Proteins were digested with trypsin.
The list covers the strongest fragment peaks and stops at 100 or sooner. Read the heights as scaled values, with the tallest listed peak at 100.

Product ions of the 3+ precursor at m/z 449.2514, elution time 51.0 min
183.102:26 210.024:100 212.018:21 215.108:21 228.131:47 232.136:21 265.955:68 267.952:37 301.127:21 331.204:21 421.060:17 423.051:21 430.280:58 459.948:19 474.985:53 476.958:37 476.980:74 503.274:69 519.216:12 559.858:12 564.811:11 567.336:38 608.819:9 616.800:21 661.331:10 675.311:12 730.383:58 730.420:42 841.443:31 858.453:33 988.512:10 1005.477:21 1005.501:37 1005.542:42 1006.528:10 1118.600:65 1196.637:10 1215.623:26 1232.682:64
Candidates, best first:
1) INIFQYHVVGR | 0.99
Error: +1.6 ppm | Matched intensity: 40% | Backbone bonds with an ion: 8 of 10 | Stretches of unproven order: I1-N2, G10-R11
Assignments:
ion	m/z
b2	228.131
y2	232.136
y3	331.204
y4	430.280
y8²⁺	503.274
y5	567.336
y6	730.383
y7-NH3	841.443
y7	858.453
y8-NH3	988.512
y8	1005.542
y9	1118.600
y10-NH3	1215.623